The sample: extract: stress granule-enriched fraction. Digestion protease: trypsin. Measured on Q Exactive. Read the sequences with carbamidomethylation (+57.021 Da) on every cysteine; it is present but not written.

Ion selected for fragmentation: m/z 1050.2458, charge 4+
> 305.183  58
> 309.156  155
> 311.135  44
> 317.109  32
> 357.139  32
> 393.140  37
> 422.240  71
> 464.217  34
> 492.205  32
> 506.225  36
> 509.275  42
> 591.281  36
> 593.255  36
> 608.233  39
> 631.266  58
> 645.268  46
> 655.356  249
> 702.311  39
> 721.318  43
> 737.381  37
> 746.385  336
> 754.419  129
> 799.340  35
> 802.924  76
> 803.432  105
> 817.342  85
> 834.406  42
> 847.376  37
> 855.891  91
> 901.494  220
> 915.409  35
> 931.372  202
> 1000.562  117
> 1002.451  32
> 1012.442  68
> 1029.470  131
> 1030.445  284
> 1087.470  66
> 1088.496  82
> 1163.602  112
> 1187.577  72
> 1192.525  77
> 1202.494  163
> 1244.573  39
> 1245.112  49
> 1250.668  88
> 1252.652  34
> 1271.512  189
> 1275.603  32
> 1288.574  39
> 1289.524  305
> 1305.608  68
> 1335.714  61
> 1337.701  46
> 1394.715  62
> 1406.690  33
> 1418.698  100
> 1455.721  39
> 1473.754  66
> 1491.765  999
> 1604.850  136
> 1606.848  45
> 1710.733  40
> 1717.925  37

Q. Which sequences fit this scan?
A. VFSHCADNVGDSPPNLYGASNDYLLPGSSYVFVGGHVSAK
Certainty: confident, 99%
Other contenders: none close

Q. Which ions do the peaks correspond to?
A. 305.18: y3 | 655.36: y7 | 754.42: y8 | 901.49: y9 | 1000.56: y10 | 1163.60: y11 | 1250.67: y12 | 1337.70: y13 | 1394.72: y14 | 1491.77: y15 | 746.39: y15^2 | 1604.85: y16 | 802.92: y16^2 | 1717.93: y17 | 1406.69: y27^2 | 631.27: b5 | 702.31: b6 | 817.34: b7 | 931.37: b8 | 1030.45: b9 | 1087.47: b10 | 1202.49: b11 | 1289.52: b12 | 645.27: b12^2 | 799.34: b15^2 | 1710.73: b16 | 855.89: b16^2 | 1473.75: y15-H2O | 1012.44: b9-H2O | 1271.51: b12-H2O | 847.38: b16-NH3^2 | 1288.57: b24-H2O^2 | 1002.45: a9 | 309.16: int(PPN) | 317.11: int(SND) | 357.14: int(GDSP) | 393.14: int(NDY) | 422.24: int(PPNL) | 506.23: int(NDYL) | 509.28: int(YVFV) | 591.28: int(PGSSYV) | 803.43: y16^2 M+1

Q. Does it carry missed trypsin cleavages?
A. None were missed.